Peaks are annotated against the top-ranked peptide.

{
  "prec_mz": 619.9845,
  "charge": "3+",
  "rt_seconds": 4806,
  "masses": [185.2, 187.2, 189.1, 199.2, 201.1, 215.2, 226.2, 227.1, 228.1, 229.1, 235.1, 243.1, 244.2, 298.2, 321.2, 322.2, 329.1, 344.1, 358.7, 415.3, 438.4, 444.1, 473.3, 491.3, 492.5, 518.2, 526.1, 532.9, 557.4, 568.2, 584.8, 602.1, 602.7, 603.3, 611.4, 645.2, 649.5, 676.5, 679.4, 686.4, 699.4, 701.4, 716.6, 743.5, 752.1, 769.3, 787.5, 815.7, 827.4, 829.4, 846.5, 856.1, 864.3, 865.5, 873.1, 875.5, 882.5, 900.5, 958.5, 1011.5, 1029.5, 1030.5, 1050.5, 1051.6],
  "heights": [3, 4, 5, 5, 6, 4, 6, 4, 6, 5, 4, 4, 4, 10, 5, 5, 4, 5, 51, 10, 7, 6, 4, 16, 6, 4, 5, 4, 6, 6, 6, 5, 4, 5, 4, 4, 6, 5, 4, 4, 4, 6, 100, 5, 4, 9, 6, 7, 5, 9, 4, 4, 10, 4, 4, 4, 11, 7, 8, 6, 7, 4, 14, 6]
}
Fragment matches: a2 = 189.1, b2-H2O = 199.2, b3-H2O = 298.2, y6++ = 358.7, y7++ = 415.3, y4-H2O = 473.3, y4 = 491.3, b5 = 557.4, b6 = 686.4, y6 = 716.6, b7-H2O = 769.3, b7 = 787.5, y7 = 829.4, b8-H2O = 882.5, b8 = 900.5, y8 = 958.5, b9 = 1029.5, b9 isotope = 1030.5
Putative peptide: DTVQLETLELPQGC(+57.02)VR, 99%
Theoretical neutral mass: 1856.9302 Da; Mass error: +0.8 ppm; Share of listed intensity explained: 54%; Bond coverage: 7 of 15; Protein match: Peptidyl-prolyl cis-trans isomerase FKBP10 (Fkbp10, Q61576); Neutral mass: 1856.932 Da; Order not fixed by the main ion series: D1-L5, P11-Q12, G13-R16

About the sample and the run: The material is from Mus musculus. Sample conditions: material: oncogene-expressing (E1A, HRas G12V) mouse embryonic fibroblasts; genotype: Rnf144b knockdown (shRNA); medium: DMEM with 10% FBS. The proteins underwent trypsin digestion. Mass spectrometer Orbitrap Eclipse, fragmentation HCD. Fragment m/z values are accurate only to about 0.5.